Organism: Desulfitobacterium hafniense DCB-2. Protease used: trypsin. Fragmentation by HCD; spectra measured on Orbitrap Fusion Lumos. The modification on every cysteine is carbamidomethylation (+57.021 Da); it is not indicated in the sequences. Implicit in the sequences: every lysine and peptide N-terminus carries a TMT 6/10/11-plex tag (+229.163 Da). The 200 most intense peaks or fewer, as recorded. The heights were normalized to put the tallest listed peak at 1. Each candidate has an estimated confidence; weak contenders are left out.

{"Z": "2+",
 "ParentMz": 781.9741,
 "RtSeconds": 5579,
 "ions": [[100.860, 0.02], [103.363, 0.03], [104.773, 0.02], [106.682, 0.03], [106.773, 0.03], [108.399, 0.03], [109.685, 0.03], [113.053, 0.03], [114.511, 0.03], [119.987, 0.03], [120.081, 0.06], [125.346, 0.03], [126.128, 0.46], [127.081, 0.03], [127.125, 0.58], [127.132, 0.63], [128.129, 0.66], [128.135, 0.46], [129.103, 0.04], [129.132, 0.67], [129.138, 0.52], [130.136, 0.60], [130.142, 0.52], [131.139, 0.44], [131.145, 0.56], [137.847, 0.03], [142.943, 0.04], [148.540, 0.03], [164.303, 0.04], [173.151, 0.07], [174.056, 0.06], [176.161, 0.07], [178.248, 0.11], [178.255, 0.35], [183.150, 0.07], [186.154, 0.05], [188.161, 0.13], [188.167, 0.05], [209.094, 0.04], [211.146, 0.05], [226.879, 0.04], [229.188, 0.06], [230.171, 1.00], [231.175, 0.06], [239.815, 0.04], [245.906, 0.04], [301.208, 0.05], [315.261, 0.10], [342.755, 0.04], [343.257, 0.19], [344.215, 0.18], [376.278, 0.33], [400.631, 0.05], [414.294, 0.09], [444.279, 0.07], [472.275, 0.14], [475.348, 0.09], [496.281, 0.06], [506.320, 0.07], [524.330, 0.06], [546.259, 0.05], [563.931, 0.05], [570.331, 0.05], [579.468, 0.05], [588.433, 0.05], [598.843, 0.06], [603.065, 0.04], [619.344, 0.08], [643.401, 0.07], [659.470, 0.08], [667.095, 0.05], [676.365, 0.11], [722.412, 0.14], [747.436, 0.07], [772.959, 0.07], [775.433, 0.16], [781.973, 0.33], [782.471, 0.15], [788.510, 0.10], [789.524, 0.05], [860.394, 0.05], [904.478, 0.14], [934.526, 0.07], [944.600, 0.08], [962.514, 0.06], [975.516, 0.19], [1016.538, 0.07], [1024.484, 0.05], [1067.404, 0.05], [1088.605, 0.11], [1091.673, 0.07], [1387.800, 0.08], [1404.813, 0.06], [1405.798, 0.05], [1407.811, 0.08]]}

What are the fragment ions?
imm(F) = 120.081, reporter ion = 126.128, reporter ion = 127.125, reporter ion = 127.132, reporter ion = 128.129, reporter ion = 128.135, reporter ion = 129.132, reporter ion = 129.138, reporter ion = 130.136, reporter ion = 130.142, reporter ion = 131.139, reporter ion = 131.145, whole tag = 230.171, whole tag M+1 = 231.175, b1+ = 344.215, y1+ = 376.278, a2+ = 444.279, b2+ = 472.275, y2+ = 475.348, y3+ = 588.433, b3+ = 619.344, y4+ = 659.470, b4+ = 676.365, a5+ = 747.436, b5+ = 775.433, precursor++ = 781.973, precursor++ M+1 = 782.471, y5+ = 788.510, b6+ = 904.478, y7+ = 944.600, b7+ = 975.516, b8+ = 1088.605, y8+ = 1091.673

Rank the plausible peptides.
- NQFGVEALVK [almost certain]